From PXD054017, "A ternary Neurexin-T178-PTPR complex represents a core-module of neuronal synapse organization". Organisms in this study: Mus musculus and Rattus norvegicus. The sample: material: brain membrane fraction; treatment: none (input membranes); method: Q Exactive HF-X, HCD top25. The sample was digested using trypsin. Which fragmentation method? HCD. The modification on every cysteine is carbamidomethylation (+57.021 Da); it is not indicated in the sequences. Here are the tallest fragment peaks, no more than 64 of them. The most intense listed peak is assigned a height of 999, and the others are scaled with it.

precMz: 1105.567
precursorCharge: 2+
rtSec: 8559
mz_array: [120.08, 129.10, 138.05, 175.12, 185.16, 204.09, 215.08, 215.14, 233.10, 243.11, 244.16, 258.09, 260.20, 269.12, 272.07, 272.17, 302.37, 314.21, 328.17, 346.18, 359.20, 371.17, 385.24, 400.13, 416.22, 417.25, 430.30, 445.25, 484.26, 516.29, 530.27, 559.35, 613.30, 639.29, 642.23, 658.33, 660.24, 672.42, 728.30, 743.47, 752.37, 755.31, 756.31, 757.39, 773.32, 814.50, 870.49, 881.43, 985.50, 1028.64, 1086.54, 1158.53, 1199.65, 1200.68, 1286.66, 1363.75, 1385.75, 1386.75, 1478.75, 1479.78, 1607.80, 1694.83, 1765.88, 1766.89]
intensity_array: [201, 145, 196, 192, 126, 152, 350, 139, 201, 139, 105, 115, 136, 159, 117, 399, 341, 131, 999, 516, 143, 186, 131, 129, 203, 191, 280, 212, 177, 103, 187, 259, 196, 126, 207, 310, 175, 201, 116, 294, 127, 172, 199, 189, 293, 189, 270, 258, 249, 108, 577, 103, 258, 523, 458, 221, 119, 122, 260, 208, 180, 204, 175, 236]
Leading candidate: MTLVASEDYGDTLAAIQ(+0.98)GLLK
Chance of being right: 0.99
Modified residues: deamidation on Q17 | Formula: C97H160N22O34S | Intensity explained: 45% | Backbone bonds with an ion: 15 of 20 | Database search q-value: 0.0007 | Observed mass: 2209.119 Da | Residues whose order the peaks leave open: M1-T2, G10-D11, T12-L13, G18-L19, L20-K21
Labelled peaks:
ion	m/z
y1-H2O	129.10
b2-H2O	215.08
b2	233.10
y2	260.20
internal-TLV	314.21
b3-H2O	328.17
b3	346.18
internal-TLVA	385.24
a4	417.25
y4	430.30
b4	445.25
b5	516.29
y5	559.35
y6	672.42
y7	743.47
y8	814.50
y10	1028.64
y12	1200.68
y13	1363.75
y14	1478.75
y14 M+1	1479.78
y15	1607.80
y16	1694.83
y17	1765.88
y17 M+1	1766.89